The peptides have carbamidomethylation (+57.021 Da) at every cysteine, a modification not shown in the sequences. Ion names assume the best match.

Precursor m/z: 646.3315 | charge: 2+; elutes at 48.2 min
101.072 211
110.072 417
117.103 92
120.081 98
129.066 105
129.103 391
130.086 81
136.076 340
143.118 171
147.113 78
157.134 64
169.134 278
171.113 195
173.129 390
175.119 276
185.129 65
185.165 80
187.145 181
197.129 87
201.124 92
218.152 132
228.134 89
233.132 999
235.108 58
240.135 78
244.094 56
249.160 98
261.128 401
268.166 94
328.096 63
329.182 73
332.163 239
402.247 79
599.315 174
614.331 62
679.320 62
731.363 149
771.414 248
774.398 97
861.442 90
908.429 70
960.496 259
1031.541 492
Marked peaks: a2 = 233.132 | y10 = 1031.541 | b2 = 261.128 | y1-H2O = 129.103 | y9 = 960.496 | b3 = 332.163 | imm. Q = 101.072 | y2 = 218.152 | y7 = 774.398 | b3-CH4SO = 268.166 | y2-NH3 = 201.124 | b2-CH4SO = 197.129 | y1-NH3 = 130.086 | y1 = 147.113 | y3-H2O = 329.182 | precursor-CH4SO^2 = 614.331
Proposed peptide: M[Oxidation]IASVDQALEAK
ID confidence: 90%
Calculated monoisotopic mass: 1290.6490 Da
Precursor mass error: -0.4 ppm
Share of listed intensity explained: 48%
Bonds covered: 5 of 11
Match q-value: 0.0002
From protein: Ribosome-recycling factor (frr, A1B966)
Protein positions: 169-180
Protein's organism: Paracoccus denitrificans
Residues the ladder does not order: M1-I2, S4-V5, D6-E10

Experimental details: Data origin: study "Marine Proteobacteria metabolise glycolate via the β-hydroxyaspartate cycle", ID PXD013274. Sample organism: Paracoccus denitrificans PD1222. Recorded for this sample: strain: PD1222; material: cells; time: mid-exponential phase; extract: SDS lysate, tryptic peptides (SP3). Protease used: trypsin. MS instrument: Q Exactive.